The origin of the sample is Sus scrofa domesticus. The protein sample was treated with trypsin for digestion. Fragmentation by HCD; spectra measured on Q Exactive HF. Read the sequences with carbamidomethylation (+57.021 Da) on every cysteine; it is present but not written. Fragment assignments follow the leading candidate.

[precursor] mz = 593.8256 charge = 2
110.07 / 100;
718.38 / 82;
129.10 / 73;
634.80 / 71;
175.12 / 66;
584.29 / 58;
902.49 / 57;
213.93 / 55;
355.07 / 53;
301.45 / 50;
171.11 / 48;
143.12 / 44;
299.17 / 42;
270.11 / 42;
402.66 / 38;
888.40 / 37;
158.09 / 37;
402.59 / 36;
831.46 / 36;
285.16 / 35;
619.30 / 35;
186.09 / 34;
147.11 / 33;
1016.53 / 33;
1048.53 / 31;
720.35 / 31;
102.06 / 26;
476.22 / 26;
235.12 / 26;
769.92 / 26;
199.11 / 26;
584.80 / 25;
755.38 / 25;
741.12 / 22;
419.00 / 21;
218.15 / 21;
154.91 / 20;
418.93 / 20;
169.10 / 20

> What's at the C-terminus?
That is lysine (K).

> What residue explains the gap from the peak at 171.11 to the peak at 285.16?
Observed difference: 114.05. Matching residue: asparagine (N). Residue mass: 114.04.

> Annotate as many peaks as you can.
y6 at 718.38, y1-H2O at 129.10, y8 at 902.49, b2 at 171.11, a2 at 143.12, internal-NAL at 299.17, y7 at 831.46, b3 at 285.16, y5 at 619.30, y1 at 147.11, y9 at 1016.53, imm E at 102.06

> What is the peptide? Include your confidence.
{"VANALVQNTEK": "confident, 99%"}

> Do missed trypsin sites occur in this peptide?
No missed cleavages.

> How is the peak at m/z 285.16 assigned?
Assignment for m/z 285.16: b3, i.e. the first 3 residues (VAN), charge 1+.

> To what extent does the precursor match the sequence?
Error in ppm: +1.1 (calculated m/z 593.8250).

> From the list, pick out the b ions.
b2 and b3.